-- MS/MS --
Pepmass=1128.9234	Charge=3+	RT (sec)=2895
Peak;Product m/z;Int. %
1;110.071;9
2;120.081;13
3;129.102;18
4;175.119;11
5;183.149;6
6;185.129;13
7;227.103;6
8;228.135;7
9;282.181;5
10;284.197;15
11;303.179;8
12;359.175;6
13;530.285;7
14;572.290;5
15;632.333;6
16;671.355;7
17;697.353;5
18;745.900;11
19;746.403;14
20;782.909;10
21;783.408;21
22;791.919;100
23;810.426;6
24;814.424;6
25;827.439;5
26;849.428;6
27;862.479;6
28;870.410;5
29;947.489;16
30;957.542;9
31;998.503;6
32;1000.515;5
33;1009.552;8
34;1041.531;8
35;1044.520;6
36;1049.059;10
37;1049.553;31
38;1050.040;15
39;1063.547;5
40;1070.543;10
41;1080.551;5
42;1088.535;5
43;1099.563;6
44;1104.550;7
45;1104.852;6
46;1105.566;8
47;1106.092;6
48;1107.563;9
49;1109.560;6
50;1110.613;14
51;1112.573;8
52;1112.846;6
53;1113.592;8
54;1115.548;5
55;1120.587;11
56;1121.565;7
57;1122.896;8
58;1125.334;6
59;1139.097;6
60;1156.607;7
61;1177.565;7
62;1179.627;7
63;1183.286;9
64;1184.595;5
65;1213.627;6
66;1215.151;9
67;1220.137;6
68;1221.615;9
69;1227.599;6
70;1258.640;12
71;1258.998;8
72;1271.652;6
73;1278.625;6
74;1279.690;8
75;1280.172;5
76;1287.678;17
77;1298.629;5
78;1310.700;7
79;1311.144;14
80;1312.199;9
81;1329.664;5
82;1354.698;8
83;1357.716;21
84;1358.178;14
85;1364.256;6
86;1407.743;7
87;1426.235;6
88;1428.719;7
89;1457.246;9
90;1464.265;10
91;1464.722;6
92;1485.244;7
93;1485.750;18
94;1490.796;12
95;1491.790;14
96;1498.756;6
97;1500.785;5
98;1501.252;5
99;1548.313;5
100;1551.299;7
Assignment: GGLMVNVGVEAFLPGSQ(deam)VDIIPPRDLNEYVGK 65% or GGLMVNVGVEAFLPGSQVDIIPPRDLN(deam)EYVGK 10%
The peaks do not settle the modification site.
Observed mass: 3383.748 Da
Labelled peaks, assuming the first: 120.081 = imm(F), 129.102 = y1-H2O, 228.135 = b3, 359.175 = b4, 572.290 = b6, 671.355 = b7, 810.426 = b9-NH3, 827.439 = b9, 1049.553 = y19^2, 1106.092 = y20^2, 1179.627 = y21^2, 1215.151 = y22^2, 1287.678 = b13, 1357.716 = y25^2, 1464.265 = y27^2

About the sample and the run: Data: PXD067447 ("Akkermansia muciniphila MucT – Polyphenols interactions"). The sample material stems from Akkermansia muciniphila ATCC BAA-835. The sample: strain: MucT (ATCC BAA-835); material: cells; medium: basal medium; treatment: vehicle control; time: 12 h. Proteolytic enzyme: trypsin. Instrument: Orbitrap Exploris 480; fragmentation: HCD.